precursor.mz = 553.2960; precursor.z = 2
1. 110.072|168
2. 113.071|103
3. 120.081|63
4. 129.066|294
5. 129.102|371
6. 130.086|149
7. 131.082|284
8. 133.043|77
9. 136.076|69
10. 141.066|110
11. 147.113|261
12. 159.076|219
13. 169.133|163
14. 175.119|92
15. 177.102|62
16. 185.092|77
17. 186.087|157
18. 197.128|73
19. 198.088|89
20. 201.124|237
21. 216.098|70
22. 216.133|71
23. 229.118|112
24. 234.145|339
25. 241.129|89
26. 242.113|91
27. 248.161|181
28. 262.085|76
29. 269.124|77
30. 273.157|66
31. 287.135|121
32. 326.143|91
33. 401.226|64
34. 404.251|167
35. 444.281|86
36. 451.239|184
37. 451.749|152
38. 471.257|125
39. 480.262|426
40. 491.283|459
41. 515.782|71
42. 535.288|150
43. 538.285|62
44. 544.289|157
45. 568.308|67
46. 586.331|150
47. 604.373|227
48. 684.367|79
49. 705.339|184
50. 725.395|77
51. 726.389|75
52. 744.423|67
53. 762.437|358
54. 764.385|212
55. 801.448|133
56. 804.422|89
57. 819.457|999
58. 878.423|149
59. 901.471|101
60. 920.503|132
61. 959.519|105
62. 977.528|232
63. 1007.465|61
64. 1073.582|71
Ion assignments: 147.113 [y1], 234.145 [y2], 404.251 [y4], 491.283 [y5], 762.437 [y8], 819.457 [y9], 920.503 [y10], 977.528 [y11], 129.066 [b2], 186.087 [b3], 287.135 [b4], 129.102 [y1-H2O], 130.086 [y1-NH3], 216.133 [y2-H2O], 744.423 [y8-H2O], 801.448 [y9-H2O], 401.226 [y9-H2O++], 451.749 [y10-H2O++], 959.519 [y11-H2O], 480.262 [y11-H2O++], 515.782 [y12-H2O++], 269.124 [b4-H2O], 326.143 [b5-H2O], 544.289 [parent-H2O++], 131.082 [internal-GT-CO], 141.066 [internal-GT-H2O], 159.076 [internal-GT], 198.088 [internal-GTG-H2O], 201.124 [internal-IS], 216.098 [internal-GTG]
Candidates, best first:
1. GAGTGGTISGISK [0.99]
Elemental formula: C45H80N14O18 | Calculated mass: 1104.5775 Da | Precursor mass error: -0.0 ppm | Share of listed intensity explained: 64% | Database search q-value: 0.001 | Measured neutral mass: 1104.577 Da | Specificity: one end was not made by the enzyme | Order taken from the database: G1-A2, G6-I8, G10-I11

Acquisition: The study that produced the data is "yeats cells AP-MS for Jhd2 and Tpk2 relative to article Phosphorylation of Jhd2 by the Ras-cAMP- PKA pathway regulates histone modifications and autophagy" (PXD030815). Taxon: Saccharomyces cerevisiae. The sample: material: affinity-purified protein complexes from cell lysate; medium: YPD rich medium; time: grown to OD600 1.0; extract: anti-FLAG or IgG bead affinity purification, on-bead trypsin digest. The proteins underwent trypsin digestion. For these measurements the instrument was Q Exactive HF and fragmentation was done by HCD.